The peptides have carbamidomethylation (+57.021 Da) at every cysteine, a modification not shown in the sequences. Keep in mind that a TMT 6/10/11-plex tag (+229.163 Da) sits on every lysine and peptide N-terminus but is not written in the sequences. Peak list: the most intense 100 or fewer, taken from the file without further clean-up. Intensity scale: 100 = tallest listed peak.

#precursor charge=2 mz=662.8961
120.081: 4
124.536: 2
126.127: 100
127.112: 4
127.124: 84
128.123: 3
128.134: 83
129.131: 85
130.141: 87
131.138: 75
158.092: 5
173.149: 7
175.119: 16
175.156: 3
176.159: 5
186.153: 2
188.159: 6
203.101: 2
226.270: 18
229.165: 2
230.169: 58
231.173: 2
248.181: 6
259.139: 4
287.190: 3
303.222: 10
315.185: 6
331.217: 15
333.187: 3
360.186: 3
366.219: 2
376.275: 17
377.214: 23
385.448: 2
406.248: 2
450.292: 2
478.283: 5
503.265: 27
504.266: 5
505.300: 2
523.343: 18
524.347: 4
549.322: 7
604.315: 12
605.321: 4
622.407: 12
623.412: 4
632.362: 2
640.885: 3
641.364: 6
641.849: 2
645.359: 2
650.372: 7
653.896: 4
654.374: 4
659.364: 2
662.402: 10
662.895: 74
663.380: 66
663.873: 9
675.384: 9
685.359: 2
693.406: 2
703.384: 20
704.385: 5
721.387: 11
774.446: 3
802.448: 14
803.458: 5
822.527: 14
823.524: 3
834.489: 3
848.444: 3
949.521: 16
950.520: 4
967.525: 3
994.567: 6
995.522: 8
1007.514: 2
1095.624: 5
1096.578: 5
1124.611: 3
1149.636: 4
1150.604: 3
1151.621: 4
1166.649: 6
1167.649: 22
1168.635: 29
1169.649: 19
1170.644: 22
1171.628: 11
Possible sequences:
1. TGDTVVFK, 99%
Calculated monoisotopic mass: 1323.7804 Da | Mass error: -2.1 ppm | Matched intensity: 67% | Source protein: Malonate--CoA ligase ACSF3, mitochondrial (ACSF3, Q4G176) | Measured neutral mass: 1323.778 Da | Stretches of unproven order: G2-D3
Explained peaks:
120.081 → immonium F
126.127 → reporter ion
127.124 → reporter ion
128.123 → reporter ion
128.134 → reporter ion
129.131 → reporter ion
130.141 → reporter ion
131.138 → reporter ion
230.169 → cleaved tag
231.173 → cleaved tag 13C
303.222 → a1
331.217 → b1
376.275 → y1
503.265 → b3
504.266 → b3 13C
523.343 → y2
524.347 → y2 13C
604.315 → b4
605.321 → b4 13C
622.407 → y3
623.412 → y3 13C
653.896 → precursor-18^2
662.895 → precursor^2
675.384 → a5
703.384 → b5
704.385 → b5 13C
802.448 → b6
803.458 → b6 13C
822.527 → y5
823.524 → y5 13C
949.521 → b7
950.520 → b7 13C
994.567 → y7

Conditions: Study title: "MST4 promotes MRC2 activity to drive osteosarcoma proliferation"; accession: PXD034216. Species sampled: Homo sapiens. Digest: trypsin. Fragmentation by HCD; spectra measured on Orbitrap Fusion.